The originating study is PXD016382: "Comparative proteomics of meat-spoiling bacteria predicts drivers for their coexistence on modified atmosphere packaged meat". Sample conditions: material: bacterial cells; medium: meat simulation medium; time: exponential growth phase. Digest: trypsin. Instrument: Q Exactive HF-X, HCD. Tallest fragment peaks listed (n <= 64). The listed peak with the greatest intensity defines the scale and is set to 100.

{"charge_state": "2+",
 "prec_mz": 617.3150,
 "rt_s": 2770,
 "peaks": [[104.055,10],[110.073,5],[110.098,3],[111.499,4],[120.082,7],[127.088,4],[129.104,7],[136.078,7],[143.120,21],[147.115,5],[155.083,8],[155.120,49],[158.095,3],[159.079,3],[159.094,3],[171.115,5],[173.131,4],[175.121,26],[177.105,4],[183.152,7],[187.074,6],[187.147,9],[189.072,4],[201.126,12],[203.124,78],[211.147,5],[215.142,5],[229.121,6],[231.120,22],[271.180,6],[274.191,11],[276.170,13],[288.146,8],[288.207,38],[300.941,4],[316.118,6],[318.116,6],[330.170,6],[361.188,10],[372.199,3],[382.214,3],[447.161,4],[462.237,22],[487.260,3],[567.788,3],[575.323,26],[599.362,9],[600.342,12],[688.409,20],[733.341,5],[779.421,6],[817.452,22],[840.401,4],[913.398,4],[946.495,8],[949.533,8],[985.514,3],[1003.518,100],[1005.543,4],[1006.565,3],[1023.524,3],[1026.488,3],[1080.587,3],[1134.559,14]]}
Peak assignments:
| m/z | ion |
|---|---|
| 175.12 | y1 |
| 361.19 | y3 |
| 462.24 | y4 |
| 575.32 | y5 |
| 688.41 | y6 |
| 817.45 | y7 |
| 946.50 | y8 |
| 1003.52 | y9 |
| 1134.56 | y10 |
| 567.79 | y10^2 |
| 231.12 | b2 |
| 158.10 | y1-NH3 |
| 985.51 | y9-H2O |
| 203.12 | a2 |
| 159.08 | int TG |
| 187.07 | int GE |
| 187.15 | int LT-CO |
| 189.07 | int MG |
| 215.14 | int LT |
| 316.12 | int GEE |
| 318.12 | int MGE |
| 447.16 | int MGEE |
| 104.06 | immonium M |
Putative peptide: VMGEELLTGER (90%)
Elemental formula: C51H88N14O19S
Calculated monoisotopic mass: 1232.6071 Da
Error: +6.8 ppm
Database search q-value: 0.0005
Protein's organism: Carnobacterium maltaromaticum
Observed mass: 1232.615 Da
Order taken from the database: G9-E10